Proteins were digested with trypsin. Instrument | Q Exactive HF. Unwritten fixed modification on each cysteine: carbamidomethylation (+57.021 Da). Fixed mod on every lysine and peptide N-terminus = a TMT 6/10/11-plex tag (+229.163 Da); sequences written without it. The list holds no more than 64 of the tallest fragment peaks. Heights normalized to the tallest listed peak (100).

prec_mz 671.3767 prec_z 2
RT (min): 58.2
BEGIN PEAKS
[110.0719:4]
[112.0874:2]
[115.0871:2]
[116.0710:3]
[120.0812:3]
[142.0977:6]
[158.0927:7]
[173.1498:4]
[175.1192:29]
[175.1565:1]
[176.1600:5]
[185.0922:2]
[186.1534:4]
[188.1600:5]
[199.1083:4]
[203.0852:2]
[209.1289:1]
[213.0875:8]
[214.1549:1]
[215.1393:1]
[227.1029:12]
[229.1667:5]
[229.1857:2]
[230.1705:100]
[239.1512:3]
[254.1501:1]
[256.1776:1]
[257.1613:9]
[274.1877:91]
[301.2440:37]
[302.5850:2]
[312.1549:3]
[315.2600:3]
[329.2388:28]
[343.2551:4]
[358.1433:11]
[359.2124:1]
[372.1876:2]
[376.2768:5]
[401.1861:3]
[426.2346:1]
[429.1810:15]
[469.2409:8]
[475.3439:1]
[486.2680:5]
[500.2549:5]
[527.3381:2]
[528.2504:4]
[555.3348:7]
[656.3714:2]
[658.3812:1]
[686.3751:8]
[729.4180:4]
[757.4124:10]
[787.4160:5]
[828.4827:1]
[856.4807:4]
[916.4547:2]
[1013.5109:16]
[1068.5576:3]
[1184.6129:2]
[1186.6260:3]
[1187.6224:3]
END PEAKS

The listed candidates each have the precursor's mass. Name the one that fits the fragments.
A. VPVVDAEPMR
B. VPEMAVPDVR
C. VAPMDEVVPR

B
In terms of matched b and y ions, the counts are 4 for A, 13 for B and 3 for C.

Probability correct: 99%
Peak annotations: immonium R-NH3 = 112.0874; y1-NH3 = 158.0927; y1 = 175.1192; internal PD-CO = 185.0922; internal PE-CO = 199.1083; internal MA = 203.0852; internal PD = 213.0875; internal PE = 227.1029; intact tag = 230.1705; y2-H2O = 256.1776; y2-NH3 = 257.1613; y2 = 274.1877; a1 = 301.2440; internal VPD = 312.1549; b1 = 329.2388; internal PEM = 358.1433; y3-NH3 = 372.1876; internal PEMA = 429.1810; y4-NH3 = 469.2409; y4 = 486.2680; a3 = 527.3381; internal PEMAV = 528.2504; b3 = 555.3348; y6 = 656.3714; a4 = 658.3812; b4 = 686.3751; a5 = 729.4180; b5 = 757.4124; y7 = 787.4160; a6 = 828.4827; b6 = 856.4807; y8 = 916.4547; y9 = 1013.5109; b8 = 1068.5576